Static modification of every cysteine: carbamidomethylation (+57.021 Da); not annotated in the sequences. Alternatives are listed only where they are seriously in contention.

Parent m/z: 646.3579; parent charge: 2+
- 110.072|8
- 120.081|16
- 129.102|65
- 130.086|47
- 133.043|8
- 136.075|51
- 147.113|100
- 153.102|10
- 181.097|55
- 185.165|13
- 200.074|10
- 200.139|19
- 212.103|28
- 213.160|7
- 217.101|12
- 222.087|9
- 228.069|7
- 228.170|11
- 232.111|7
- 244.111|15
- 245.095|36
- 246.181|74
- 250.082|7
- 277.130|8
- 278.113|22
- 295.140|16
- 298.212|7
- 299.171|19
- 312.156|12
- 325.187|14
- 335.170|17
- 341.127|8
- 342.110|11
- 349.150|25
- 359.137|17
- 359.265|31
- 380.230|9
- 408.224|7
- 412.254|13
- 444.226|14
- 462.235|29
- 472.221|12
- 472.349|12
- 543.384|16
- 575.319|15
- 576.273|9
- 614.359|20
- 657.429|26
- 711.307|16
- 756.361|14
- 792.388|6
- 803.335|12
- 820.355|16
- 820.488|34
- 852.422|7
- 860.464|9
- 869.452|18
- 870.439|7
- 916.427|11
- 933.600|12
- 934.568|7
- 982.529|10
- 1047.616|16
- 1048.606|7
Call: M[+15.9949]PNIYNALIVK [99%]
Modifications: oxidation on M1; Formula: C59H98N14O16S; Precursor error: +0.5 ppm; Bonds covered: 9 of 10; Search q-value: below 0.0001; Protein: ATP synthase subunit beta, chloroplastic (atpB, Q2PMV0); Protein positions: 40-50; Organism: Glycine max; Observed mass: 1290.701 Da; Order taken from the database: M1-P2
What each peak is:
147.113	y(1)
246.181	y(2)
129.102	y(1)-18
181.097	b(2)-64
136.075	Y immonium
130.086	y(1)-17
245.095	b(2)
820.488	y(7)
359.265	y(3)
462.235	internal IYNA
212.103	internal PN
657.429	y(6)
349.150	internal YNA
278.113	internal YN
614.359	precursor-64(2+)
299.171	internal NAL
869.452	b(8)-64
359.137	b(3)
295.140	b(3)-64
543.384	y(5)
820.355	b(7)
1047.616	y(9)
756.361	b(7)-64
325.187	internal PNI
444.226	a(4)
412.254	internal NALI
185.165	internal IV-28
472.221	b(4)
472.349	y(4)
803.335	b(7)-17
217.101	a(2)
342.110	b(3)-17
916.427	b(8)-17
228.170	y(2)-18
982.529	b(9)-64
341.127	b(3)-18
213.160	internal IV
298.212	internal ALI
408.224	b(4)-64

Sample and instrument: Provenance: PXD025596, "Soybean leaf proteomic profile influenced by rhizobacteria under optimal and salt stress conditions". Sample source (organism): Glycine max. Conditions of this sample: material: leaf; setting: growth chamber, vermiculite; time: 28 days after planting. Cleavage enzyme: trypsin. MS instrument: Q Exactive HF.